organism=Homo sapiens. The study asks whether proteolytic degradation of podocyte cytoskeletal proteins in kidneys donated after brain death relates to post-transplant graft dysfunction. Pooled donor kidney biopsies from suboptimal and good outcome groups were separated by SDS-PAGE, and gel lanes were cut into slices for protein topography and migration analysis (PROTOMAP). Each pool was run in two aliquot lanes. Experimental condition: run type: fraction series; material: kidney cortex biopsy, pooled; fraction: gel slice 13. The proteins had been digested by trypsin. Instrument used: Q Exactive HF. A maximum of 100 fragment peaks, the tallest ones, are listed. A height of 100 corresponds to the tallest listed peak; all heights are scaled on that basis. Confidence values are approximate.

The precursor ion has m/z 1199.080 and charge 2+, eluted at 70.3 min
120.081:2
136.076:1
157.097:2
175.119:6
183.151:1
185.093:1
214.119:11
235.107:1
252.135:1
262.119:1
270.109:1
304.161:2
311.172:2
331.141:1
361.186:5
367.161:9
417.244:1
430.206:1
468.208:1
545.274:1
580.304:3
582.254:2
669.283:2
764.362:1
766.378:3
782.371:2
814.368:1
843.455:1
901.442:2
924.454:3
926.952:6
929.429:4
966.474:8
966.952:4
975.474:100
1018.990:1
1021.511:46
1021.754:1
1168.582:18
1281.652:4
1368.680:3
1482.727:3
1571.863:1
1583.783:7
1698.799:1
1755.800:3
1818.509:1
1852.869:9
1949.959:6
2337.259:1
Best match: VNFSPPGDTNSLFPGTWYLER
How sure: very high
Formula: C111H157N27O33; Calculated monoisotopic mass: 2396.1437 Da; Matched intensity: 93%; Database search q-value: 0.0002; From protein: Hydroxymethylglutaryl-CoA synthase, mitochondrial (HMGCS2, P54868); Location: 474-494; Species: Homo sapiens; Order not fixed by the main ion series: V1-N2, G15-T16
Fragment annotation: Imm-F (120.081); Imm-Y (136.076); SP-CO internal (157.097); y1 (175.119); SP internal (185.093); b2 (214.119); FS internal (235.107); PPG internal (252.135); NF internal (262.119); PGD internal (270.109); y2 (304.161); b3 (361.186); PPGD internal (367.161); y3 (417.244); b4-H2O (430.206); PPGDT internal (468.208); b5 (545.274); y4 (580.304); PPGDTN internal (582.254); y5 (766.378); b8 (814.368); y7 (924.454); y16++ (926.952); y17-H2O++ (966.474); y17-NH3++ (966.952); y17++ (975.474); y18++ (1018.990); y8 (1021.511); y9 (1168.582); y10 (1281.652); y11 (1368.680); y12 (1482.727); y13 (1583.783); y14 (1698.799); y15 (1755.800); y16 (1852.869); y17 (1949.959)